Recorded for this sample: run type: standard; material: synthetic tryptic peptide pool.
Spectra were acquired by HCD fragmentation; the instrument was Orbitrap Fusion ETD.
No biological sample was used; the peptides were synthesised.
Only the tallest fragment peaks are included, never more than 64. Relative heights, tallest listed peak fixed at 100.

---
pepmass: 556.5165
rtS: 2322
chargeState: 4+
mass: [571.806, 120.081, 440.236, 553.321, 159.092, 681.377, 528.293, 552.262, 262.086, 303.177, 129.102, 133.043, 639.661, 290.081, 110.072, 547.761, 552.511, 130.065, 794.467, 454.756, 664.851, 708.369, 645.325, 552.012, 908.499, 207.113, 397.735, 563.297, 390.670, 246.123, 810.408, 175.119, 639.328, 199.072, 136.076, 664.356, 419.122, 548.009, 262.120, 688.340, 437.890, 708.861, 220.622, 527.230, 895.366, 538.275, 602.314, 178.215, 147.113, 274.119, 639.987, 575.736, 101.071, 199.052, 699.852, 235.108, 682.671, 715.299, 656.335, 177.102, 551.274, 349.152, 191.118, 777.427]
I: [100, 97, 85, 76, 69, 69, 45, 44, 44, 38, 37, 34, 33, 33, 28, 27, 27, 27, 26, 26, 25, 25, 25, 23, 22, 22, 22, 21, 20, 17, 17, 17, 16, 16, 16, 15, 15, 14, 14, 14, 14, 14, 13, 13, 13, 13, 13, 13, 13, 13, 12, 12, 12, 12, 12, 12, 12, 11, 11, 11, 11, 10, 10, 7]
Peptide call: EEC[+57.0215]GKGFSWSFNLQIHQR
Confidence: 0.99
Molecular formula: C98H143N29O29S | Calculated mass: 2222.0327 Da | Error: +1.9 ppm | Explained intensity: 76% | Bond coverage: 13 of 17 | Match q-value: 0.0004 | Precursor neutral mass: 2222.037 Da | Order taken from the database: E1-C3, G4-K5, G6-F7
Fragment annotation:
y9++: 571.806
imm. F: 120.081
y3: 440.236
y4: 553.321
imm. W: 159.092
y5: 681.377
y8++: 528.293
prec-NH3++++: 552.262
int EC[+57.0215]-CO: 262.086
y2: 303.177
imm. C(cam): 133.043
int EC[+57.0215]: 290.081
imm. H: 110.072
prec-NH3++++ isotope: 552.511
y6: 794.467
y7++: 454.756
y10++: 664.851
y11++: 708.369
prec-H2O++++: 552.012
y7: 908.499
int FS-CO: 207.113
y6++: 397.735
y9-NH3++: 563.297
int SW-CO: 246.123
y13++: 810.408
y1: 175.119
y5-NH3: 664.356
b3: 419.122
int FN: 262.120
y11++ isotope: 708.861
y3++: 220.622
b8: 895.366
y15+++: 602.314
int SW: 274.119
b10-H2O++: 575.736
imm. Q: 101.071
y11-NH3++: 699.852
int FS: 235.108
b12++: 715.299
y10-NH3++: 656.335
int SFN: 349.152